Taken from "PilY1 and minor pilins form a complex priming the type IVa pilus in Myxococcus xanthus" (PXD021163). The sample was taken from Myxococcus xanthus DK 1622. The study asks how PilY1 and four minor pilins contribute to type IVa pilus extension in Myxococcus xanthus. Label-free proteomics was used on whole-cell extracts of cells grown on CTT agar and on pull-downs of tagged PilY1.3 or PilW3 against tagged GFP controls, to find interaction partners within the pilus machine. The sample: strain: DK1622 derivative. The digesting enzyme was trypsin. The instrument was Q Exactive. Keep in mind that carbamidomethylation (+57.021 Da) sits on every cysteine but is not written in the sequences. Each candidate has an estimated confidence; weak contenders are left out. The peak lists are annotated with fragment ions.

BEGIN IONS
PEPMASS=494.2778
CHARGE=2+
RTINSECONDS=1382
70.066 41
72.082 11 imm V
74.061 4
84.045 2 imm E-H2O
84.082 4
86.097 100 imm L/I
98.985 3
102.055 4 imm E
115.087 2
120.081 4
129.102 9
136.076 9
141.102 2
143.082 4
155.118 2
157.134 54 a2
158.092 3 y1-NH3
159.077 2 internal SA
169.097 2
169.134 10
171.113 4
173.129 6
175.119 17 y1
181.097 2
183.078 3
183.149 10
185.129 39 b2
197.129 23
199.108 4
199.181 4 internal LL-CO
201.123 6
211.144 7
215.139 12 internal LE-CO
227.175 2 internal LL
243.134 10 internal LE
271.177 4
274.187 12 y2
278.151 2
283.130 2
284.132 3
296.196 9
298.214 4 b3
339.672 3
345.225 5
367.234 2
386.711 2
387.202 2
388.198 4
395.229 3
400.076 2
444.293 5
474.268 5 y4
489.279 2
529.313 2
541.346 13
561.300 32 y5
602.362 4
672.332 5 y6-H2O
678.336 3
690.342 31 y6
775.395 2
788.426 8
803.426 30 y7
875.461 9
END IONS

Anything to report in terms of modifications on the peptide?
Nope.

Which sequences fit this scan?
ALLESAEVR, probability 99%

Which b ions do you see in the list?
b2 and b3.

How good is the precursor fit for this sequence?
Theory gives m/z 494.2771; the error is then +1.4 ppm.

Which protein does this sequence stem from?
Branched-chain amino acid ABC transporter, ATP-binding protein (MXAN_6661, Q1CXU5), residues 232 to 240.

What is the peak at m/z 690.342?
Peak at m/z 690.342, assigned y6: the last 6 residues (ESAEVR), charge 1+.